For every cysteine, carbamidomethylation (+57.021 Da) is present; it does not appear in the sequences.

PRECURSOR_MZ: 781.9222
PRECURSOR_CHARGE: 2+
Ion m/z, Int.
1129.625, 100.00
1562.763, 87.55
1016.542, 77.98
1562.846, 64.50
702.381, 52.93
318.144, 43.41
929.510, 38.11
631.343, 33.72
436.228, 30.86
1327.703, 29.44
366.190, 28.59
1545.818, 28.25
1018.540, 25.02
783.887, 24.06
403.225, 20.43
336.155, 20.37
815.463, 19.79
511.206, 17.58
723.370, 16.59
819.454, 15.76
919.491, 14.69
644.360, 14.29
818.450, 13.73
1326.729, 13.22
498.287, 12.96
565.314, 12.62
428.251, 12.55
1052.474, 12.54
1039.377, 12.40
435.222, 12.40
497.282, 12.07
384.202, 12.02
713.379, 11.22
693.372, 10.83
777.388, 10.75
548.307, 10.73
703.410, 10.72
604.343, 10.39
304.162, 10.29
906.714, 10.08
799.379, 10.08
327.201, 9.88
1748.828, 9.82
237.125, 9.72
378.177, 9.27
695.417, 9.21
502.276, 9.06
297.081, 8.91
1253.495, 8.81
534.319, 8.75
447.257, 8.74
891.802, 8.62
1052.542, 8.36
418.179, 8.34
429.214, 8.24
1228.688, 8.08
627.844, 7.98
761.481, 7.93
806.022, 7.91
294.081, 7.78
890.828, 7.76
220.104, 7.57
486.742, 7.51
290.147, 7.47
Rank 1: HVFLFTDVLLCAK 90%
Elemental formula: C74H115N17O18S
Explained intensity: 14%
Cleavages seen: 8 of 12
Neutral mass: 1561.830 Da
Order taken from the database: H1-V2, C11-K13
Peak assignments: 366.190 b3-H2O; 378.177 y3; 384.202 b3; 497.282 b4; 604.343 y5; 644.360 b5; 703.410 y6; 818.450 y7; 919.491 y8; 1326.729 y11; 1327.703 b11-H2O

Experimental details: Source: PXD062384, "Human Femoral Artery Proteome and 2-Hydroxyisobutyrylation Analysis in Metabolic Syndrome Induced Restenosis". The sample comes from Homo sapiens. enzyme=trypsin. Instrument | timsTOF Pro. Peaks come from MaxQuant's processed lists, in which most multiply charged fragments are given as 1+.